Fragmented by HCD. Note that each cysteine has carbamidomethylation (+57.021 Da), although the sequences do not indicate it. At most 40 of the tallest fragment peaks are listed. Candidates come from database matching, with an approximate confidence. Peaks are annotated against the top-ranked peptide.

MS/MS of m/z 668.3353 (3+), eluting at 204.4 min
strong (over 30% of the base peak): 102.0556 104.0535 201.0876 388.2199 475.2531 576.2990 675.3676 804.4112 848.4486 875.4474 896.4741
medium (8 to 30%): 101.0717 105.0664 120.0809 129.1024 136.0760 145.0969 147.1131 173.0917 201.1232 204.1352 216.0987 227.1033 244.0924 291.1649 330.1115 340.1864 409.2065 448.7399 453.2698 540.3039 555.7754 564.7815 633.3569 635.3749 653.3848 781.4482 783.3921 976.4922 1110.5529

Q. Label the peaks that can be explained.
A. 147.11 y1+ +K | 204.14 y2+ +G | 291.16 y3+ +S | 388.22 y4+ +P | 475.25 y5+ +S | 576.30 y6+ +T | 675.37 y7+ +V | 804.41 y8+ +Q(+0.98) | 875.45 y9+ +A | 976.49 y10+ +T | 340.19 b3+ +IPE | 453.27 b4+ +I | 540.30 b5+ +S | 653.38 b6+ +I | 781.45 b7+ +Q | 896.47 b8+ +D | 129.10 y1-H2O+ | 635.37 b6-H2O+ | 1110.55 b10-H2O+ | 145.10 internal TA-CO | 173.09 internal TA | 201.09 internal AQ(+0.98) | 201.12 internal IS | 216.10 internal QD-CO | 227.10 internal PE | 244.09 internal QD | 101.07 imm. Q | 102.06 imm. E | 104.05 imm. M

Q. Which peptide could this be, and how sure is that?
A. {"IPEISIQDMTAQ(+0.98)VTSPSGK": "confident, 98%"}

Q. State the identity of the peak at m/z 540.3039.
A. The peak at m/z 540.3039 is b5+: the first 5 residues (IPEIS), charge 1+.

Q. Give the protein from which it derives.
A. Filamin-A (FLNA, P21333), residues 2166 to 2184.

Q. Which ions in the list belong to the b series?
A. b3, b4, b5, b6, b7 and b8.